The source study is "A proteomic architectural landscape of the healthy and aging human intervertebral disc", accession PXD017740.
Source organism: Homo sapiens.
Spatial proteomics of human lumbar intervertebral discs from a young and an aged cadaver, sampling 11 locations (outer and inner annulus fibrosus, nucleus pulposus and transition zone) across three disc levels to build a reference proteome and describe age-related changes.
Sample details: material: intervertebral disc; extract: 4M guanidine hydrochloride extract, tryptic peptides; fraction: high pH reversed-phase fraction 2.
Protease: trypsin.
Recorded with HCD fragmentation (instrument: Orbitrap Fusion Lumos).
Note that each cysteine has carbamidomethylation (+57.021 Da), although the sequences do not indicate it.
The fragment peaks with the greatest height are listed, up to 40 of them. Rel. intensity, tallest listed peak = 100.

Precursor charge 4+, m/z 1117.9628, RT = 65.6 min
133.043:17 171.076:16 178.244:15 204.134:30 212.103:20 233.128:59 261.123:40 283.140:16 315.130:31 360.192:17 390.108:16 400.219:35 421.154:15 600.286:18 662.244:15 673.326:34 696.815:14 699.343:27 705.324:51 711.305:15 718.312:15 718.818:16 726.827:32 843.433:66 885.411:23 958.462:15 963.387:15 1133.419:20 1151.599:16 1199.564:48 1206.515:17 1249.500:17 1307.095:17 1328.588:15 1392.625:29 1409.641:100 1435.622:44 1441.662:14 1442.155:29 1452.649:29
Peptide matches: no peptide assigned
Observed mass: 4467.822 Da